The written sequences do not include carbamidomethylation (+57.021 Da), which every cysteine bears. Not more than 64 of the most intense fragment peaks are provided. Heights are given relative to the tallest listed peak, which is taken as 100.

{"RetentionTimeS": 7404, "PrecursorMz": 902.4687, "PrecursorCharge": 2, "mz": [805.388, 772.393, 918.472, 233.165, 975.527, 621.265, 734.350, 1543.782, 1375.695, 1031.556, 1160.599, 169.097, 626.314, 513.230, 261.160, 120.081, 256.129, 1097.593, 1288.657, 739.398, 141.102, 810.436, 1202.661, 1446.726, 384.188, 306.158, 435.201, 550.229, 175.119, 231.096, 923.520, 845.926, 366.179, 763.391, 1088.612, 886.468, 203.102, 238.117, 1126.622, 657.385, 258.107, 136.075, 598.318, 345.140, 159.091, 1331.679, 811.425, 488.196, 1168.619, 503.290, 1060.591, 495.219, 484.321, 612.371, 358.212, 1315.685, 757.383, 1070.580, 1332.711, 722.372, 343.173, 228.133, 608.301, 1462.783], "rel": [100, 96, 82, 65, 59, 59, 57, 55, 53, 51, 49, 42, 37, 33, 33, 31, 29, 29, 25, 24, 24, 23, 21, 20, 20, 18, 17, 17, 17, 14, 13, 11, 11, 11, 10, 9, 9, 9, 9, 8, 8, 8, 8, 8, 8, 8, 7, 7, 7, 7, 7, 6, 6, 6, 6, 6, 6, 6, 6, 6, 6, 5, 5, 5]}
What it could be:
- LFPASQELLAIADEMR | confident, 99%
Modified residues: none
Elemental formula: C80H130N20O25S
Backbone bonds with an ion: 15 of 15
Ions assigned: 120.081 is imm F; 141.102 is PA-CO internal; 169.097 is PA internal; 175.119 is y1; 233.165 is a2; 238.117 is PAS-H2O internal; 256.129 is PAS internal; 258.107 is QE internal; 261.160 is b2; 306.158 is y2; 345.140 is SQE internal; 358.212 is b3; 384.188 is PASQ internal; 435.201 is y3; 513.230 is PASQE internal; 550.229 is y4; 621.265 is y5; 626.314 is PASQEL internal; 734.350 is y6; 763.391 is y14-H2O++; 772.393 is y14++; 805.388 is y7; 845.926 is y15++; 886.468 is b8; 918.472 is y8; 1031.556 is y9; 1070.580 is b10; 1160.599 is y10; 1288.657 is y11; 1375.695 is y12; 1446.726 is y13; 1543.782 is y14

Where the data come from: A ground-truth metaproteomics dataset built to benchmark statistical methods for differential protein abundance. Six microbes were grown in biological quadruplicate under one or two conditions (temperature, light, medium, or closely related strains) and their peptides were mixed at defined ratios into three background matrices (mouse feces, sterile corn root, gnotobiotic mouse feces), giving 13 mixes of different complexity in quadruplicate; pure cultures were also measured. enzyme=trypsin. Fragmentation: HCD; instrument: Orbitrap Exploris 480.